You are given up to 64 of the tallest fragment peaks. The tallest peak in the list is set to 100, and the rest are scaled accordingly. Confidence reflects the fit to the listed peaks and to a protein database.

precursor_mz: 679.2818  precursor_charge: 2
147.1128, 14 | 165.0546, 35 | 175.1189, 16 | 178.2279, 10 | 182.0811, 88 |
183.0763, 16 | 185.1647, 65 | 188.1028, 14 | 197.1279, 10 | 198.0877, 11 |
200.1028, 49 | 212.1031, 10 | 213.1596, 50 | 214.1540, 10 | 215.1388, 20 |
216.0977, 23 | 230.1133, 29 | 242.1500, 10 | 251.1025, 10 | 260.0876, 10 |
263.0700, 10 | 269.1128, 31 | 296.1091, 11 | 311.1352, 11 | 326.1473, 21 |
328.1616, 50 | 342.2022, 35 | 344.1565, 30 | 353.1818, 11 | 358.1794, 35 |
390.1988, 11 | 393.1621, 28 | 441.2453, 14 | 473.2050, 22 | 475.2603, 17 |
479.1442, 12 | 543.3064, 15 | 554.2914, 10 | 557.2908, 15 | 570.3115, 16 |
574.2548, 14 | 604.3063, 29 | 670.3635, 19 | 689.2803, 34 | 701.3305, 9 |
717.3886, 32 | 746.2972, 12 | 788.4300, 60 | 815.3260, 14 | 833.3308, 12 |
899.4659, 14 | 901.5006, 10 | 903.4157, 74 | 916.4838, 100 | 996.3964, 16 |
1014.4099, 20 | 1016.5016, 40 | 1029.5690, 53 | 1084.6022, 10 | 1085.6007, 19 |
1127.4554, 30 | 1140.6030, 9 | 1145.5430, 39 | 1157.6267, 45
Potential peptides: {"NTQPIM[Oxidation]DTDGSY": "99%"}
Formula: C55H84N14O24S
Bonds covered: 6 of 11
Observed mass: 1356.549 Da
Termini: one end was not made by the enzyme
Order not shown by the fragments: N1-T2, P4-I5, D7-G10
What each peak is:
182.0811	y1
188.1028	a2
198.0877	b2-H2O
216.0977	b2
251.1025	y2-H2O
269.1128	y2
326.1473	b3-H2O
344.1565	b3
554.2914	b5
701.3305	b6
996.3964	y9-H2O
1014.4099	y9

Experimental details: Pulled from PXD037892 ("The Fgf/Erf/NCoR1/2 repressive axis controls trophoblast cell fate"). Material from Mus musculus was analysed. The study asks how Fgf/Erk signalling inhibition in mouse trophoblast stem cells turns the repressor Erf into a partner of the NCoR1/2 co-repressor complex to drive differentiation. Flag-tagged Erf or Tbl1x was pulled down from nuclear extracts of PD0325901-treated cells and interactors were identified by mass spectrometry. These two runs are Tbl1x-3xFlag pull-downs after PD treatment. Protease used: trypsin. Fragmentation used: HCD.